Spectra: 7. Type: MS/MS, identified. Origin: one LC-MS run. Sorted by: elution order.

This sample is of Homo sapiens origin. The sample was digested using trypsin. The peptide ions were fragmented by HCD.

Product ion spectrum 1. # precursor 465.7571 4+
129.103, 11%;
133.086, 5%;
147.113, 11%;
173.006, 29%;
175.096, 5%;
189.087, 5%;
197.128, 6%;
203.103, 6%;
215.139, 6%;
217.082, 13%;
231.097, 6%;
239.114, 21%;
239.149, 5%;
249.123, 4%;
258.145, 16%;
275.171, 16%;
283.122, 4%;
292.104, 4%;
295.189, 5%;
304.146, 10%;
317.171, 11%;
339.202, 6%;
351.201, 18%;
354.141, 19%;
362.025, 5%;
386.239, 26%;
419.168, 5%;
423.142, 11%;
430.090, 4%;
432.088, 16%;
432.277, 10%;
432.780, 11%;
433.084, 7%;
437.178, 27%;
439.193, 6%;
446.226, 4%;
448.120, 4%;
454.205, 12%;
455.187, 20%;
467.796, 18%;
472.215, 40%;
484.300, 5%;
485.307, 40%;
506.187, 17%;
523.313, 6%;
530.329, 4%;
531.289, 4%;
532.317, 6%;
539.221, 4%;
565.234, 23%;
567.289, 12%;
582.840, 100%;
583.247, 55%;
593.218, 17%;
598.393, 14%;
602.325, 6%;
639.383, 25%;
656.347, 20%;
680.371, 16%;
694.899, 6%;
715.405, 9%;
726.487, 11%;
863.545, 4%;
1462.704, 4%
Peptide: HTDTQITEAHKIPIQK - firm
Protein match: Highly divergent homeobox (HDX, Q7Z353); Protein positions: 125-140
Fragment annotation:
y1-H2O	129.103
y1	147.113
internal TD-CO	189.087
internal IT-H2O	197.128
internal TE-CO	203.103
internal IT	215.139
internal TD	217.082
internal TE	231.097
b2	239.114
y2-NH3	258.145
y2	275.171
b5-H2O^2	283.122
internal PIQ	339.202
b3	354.141
y7^2	432.277
b4-H2O	437.178
internal TEAH	439.193
b4	455.187
y8^2	467.796
y4	485.307
y9-H2O^2	523.313
y9^2	532.317
b5-H2O	565.234
y10^2	582.840
b5	583.247
y5	598.393
y11^2	639.383
y12-NH3^2	694.899
y6	726.487
y7	863.545

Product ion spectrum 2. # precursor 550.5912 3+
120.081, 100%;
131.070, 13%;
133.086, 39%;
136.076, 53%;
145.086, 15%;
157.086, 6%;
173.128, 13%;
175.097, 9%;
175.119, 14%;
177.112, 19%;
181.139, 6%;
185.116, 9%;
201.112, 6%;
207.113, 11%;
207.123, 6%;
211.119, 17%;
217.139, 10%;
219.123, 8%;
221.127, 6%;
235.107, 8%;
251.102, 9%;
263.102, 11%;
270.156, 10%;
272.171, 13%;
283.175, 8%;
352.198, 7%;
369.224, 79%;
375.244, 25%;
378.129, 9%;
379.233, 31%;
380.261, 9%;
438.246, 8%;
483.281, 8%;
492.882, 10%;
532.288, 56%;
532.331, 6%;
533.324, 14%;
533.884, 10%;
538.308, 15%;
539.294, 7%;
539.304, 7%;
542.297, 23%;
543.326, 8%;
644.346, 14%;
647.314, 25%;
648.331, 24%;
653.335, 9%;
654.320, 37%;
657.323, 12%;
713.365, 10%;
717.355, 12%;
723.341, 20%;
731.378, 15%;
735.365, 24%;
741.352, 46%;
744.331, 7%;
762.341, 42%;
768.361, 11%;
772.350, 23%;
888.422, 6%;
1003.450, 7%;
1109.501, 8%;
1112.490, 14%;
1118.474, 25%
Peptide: [+42.0106]-ARPATDSFDDYPPR - firm
Protein match: Eukaryotic translation initiation factor 4B (EIF4B, P23588); Protein positions: 201-214
Fragment annotation:
imm(F)	120.081
imm(Y)	136.076
y1	175.119
y3^2	185.116
internal SF-CO	207.113
internal SF	235.107
internal FD	263.102
b2	270.156
y2	272.171
y3-NH3	352.198
y3	369.224
internal FDD	378.129
b4	438.246
y4	532.288
b5	539.294
y5	647.314
b6	654.320
b7-H2O	723.341
b7	741.352
y6-H2O	744.331
y6	762.341
b8	888.422
b9	1003.450
b10	1118.474

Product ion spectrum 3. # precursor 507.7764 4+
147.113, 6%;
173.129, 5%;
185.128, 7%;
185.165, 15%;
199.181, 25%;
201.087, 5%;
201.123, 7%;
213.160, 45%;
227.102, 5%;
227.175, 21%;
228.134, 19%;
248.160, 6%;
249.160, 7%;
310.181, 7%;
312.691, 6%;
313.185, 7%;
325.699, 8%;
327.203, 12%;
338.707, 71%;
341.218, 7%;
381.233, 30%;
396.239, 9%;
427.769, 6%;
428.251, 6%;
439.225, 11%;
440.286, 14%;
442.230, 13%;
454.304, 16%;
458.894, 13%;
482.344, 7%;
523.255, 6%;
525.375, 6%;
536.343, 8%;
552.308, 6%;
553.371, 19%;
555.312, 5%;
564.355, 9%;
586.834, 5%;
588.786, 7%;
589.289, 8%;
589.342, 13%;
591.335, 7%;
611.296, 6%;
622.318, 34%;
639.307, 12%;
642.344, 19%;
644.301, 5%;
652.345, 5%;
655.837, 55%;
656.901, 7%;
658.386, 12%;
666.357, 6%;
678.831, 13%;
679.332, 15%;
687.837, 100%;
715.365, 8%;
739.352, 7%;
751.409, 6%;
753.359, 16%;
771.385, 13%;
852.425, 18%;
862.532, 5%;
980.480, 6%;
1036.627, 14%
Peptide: LLLNVTPTVRPDADQM[+15.9949]TK - firm
Protein match: SCY1-like protein 2 (SCYL2, Q6P3W7); Protein positions: 306-323
Fragment annotation:
y1	147.113
a2	199.181
b2	227.175
y2	248.160
internal LNV	327.203
internal LLN	341.218
internal LNVT	428.251
internal LLNV	440.286
b4	454.304
y12^3	458.894
y4	523.255
a5	525.375
b5-NH3	536.343
b5	553.371
y10^2	588.786
y10^2 isotope	589.289
y11^2	639.307
y12-CH4SO^2	655.837
internal PTVRPD	666.357
y12-H2O^2	678.831
y12-H2O^2 isotope	679.332
y12^2	687.837

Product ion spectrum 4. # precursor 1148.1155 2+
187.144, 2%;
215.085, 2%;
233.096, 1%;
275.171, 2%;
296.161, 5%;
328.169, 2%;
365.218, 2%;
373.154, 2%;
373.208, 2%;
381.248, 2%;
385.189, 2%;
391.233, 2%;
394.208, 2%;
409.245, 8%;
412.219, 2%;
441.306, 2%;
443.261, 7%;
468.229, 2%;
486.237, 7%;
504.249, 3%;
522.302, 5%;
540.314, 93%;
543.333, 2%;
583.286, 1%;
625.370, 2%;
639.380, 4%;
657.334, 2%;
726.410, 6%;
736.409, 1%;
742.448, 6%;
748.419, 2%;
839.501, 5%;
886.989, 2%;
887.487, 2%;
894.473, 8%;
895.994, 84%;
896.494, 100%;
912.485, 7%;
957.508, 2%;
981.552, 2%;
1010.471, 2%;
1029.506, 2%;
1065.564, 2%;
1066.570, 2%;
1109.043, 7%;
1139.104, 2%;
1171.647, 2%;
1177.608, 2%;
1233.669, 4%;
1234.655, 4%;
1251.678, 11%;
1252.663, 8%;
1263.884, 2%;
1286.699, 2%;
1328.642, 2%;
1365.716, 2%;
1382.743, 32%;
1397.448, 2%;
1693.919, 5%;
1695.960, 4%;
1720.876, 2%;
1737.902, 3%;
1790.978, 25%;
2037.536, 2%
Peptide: MTLGTPPTLPNFNALSVPPAGAK with an M+1 precursor - good
Protein match: SCY1-like protein 2 (SCYL2, Q6P3W7); Protein positions: 806-828
Fragment annotation:
b2-H2O	215.085
b2	233.096
y3	275.171
internal TPP	296.161
b3-H2O	328.169
internal VPPA	365.218
internal TLGT	373.208
b4-H2O	385.189
internal PPAGA	394.208
internal PPTL	409.245
y5	443.261
b5-H2O	486.237
b5	504.249
y6	540.314
b6-H2O	583.286
y7	639.380
internal PNFNAL	657.334
y8	726.410
y15^2	748.419
y9	839.501
y18-H2O^2	886.989
y18-NH3^2	887.487
b9-H2O	894.473
y18^2	895.994
y18^2 isotope	896.494
b9	912.485
precursor-NH3^2	1139.104
y12	1171.647
y14-NH3	1365.716
y14	1382.743
y17	1693.919
b17-NH3	1737.902
y18	1790.978

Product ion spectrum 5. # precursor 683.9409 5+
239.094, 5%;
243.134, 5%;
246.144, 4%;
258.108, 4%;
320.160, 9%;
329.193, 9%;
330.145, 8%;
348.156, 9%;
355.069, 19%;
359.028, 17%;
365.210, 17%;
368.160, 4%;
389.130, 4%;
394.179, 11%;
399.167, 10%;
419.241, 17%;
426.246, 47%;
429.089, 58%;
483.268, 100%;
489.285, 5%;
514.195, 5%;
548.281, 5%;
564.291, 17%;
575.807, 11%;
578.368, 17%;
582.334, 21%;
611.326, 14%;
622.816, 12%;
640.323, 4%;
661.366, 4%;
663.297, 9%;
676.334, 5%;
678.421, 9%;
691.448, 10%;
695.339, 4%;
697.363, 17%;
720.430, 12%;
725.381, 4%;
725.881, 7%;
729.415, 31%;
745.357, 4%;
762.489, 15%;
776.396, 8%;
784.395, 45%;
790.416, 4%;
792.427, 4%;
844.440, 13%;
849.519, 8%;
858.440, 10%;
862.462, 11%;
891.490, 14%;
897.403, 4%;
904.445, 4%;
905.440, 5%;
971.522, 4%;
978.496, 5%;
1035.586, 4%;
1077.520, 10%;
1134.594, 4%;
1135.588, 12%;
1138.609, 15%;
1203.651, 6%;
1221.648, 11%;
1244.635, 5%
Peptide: ILHTLLASGEDALDFTQESEPSYISDVGPPGR with an M+1 precursor - good
Protein match: Nuclear pore complex protein Nup93 (NUP93, Q8N1F7); Protein positions: 144-175
Fragment annotation:
internal QE	258.108
y3	329.193
internal PSY-H2O	330.145
internal PSY	348.156
internal SGED	389.130
y4	426.246
y5	483.268
b11^2	575.807
b5	578.368
y6	582.334
b12^2	611.326
y12^2	622.816
internal PSYISD	663.297
b6	691.448
y7	697.363
b14^2	725.381
b14^2 isotope	725.881
b7	762.489
y8	784.395
b8	849.519
b10	1035.586
b20-NH3^2	1077.520
b12-H2O	1203.651
b12	1221.648
y12	1244.635

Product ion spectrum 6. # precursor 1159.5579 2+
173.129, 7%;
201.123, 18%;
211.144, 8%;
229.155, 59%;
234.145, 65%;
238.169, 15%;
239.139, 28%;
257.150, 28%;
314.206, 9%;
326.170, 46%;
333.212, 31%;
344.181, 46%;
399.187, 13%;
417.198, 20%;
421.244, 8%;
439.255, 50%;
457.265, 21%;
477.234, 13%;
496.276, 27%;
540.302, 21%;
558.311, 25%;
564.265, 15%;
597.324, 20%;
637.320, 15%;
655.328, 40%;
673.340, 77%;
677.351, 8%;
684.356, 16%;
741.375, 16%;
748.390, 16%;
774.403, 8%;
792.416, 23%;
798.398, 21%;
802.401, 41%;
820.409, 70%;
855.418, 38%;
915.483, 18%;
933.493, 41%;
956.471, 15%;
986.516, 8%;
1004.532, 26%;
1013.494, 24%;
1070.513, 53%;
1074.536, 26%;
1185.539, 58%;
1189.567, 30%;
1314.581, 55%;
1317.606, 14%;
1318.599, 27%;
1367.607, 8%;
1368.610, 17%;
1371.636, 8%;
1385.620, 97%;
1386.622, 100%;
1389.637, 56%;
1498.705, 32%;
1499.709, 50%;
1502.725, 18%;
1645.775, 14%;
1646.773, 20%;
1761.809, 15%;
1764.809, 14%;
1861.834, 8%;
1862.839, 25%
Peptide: [+42.0106]-TISLTDFLAEDGGTGGGSTYVSK - firm
Protein match: Eukaryotic translation initiation factor 4B (EIF4B, P23588); Protein positions: 14-36
Fragment annotation:
internal IS-CO	173.129
internal IS	201.123
a2	229.155
y2	234.145
b2-H2O	239.139
b2	257.150
internal ISL	314.206
b3-H2O	326.170
y3	333.212
b3	344.181
internal SLTD	417.198
b4-H2O	439.255
b4	457.265
internal LTDF	477.234
y4	496.276
b5-H2O	540.302
b5	558.311
y5	597.324
b6-H2O	655.328
b6	673.340
y6	684.356
y7	741.375
a7	792.416
y8	798.398
b7-H2O	802.401
b7	820.409
y9	855.418
b8-H2O	915.483
b8	933.493
y10	956.471
b9-H2O	986.516
b9	1004.532
y11	1013.494
y12	1070.513
y13	1185.539
y14	1314.581
y15-H2O	1367.607
y15	1385.620
y15 isotope	1386.622
y16	1498.705
y16 isotope	1499.709
y17	1645.775
y17 isotope	1646.773
y19	1861.834

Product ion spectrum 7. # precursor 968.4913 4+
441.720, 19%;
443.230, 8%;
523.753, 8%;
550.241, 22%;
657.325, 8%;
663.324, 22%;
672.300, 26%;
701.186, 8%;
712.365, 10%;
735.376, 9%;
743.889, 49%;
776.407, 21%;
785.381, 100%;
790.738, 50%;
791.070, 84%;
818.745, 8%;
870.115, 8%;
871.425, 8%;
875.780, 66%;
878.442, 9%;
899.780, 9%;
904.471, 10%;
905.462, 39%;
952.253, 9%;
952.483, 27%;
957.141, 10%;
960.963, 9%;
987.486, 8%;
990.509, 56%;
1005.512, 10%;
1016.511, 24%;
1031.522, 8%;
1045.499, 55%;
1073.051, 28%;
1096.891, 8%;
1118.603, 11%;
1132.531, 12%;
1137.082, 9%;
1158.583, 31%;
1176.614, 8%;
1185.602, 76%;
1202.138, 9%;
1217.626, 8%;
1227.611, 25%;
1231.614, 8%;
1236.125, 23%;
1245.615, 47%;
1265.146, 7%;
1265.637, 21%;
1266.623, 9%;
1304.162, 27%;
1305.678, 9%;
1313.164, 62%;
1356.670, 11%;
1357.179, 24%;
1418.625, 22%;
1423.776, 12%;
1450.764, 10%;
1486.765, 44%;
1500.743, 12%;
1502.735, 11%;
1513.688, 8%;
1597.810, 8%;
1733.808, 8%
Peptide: IPPDAYQPYLSPGTPQLEFSAFGAFGKPSSLSTAEAK with an M+1 precursor - good
Protein match: Mitotic interactor and substrate of PLK1 (MISP, Q8IVT2); Protein positions: 420-456
Fragment annotation:
b6	657.325
internal PPDAYQ	672.300
b7	785.381
y23^3	790.738
y23^3 isotope	791.070
y26^3	875.780
y18^2	878.442
y10	990.509
y20^2	1016.511
b9	1045.499
y21^2	1073.051
y11	1118.603
y22^2	1137.082
b10	1158.583
y23^2	1185.602
a11	1217.626
b11-H2O	1227.611
y24^2	1236.125
b11	1245.615
y26-H2O^2	1304.162
y13-NH3	1305.678
y26^2	1313.164
y27^2	1356.670
y27^2 isotope	1357.179
y15	1450.764
b14	1500.743